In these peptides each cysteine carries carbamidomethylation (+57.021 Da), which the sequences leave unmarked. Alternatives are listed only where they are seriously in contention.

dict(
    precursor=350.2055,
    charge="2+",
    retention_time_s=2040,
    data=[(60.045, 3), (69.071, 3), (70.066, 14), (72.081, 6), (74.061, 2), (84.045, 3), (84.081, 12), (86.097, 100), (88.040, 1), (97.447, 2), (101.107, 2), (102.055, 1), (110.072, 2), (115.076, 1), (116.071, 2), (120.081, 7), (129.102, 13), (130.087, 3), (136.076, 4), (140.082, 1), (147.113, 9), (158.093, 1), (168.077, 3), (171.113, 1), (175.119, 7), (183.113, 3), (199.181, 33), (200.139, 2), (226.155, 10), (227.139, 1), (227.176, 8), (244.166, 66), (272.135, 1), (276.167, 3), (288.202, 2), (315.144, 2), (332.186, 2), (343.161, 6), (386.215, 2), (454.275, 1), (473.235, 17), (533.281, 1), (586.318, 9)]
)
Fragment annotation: 147.113 [y1], 244.166 [y2], 473.235 [y5], 586.318 [y6], 227.176 [b2], 129.102 [y1-H2O], 130.087 [y1-NH3], 226.155 [y2-H2O], 227.139 [y2-NH3], 199.181 [a2], 171.113 [LG internal], 343.161 [LGGD internal], 70.066 [imm. P], 84.081 [imm. K-NH3], 86.097 [imm. L/I], 88.040 [imm. D], 101.107 [imm. K]
Peptide: ILGGDPK (prob. 95%)
PTMs: none
Theoretical neutral mass: 698.3963 Da
Backbone bonds with an ion: 4 of 6
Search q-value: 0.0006
Observed mass: 698.396 Da
Order not shown by the fragments: G3-D5

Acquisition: Species sampled: Mus musculus. The sample: material: whole brain lysate immunoprecipitate; treatment: control IgG IP; extract: gel plug in-gel tryptic digest. Enzymatic digestion was performed using trypsin. Tandem mass spectra were obtained on Q Exactive Plus by means of HCD fragmentation.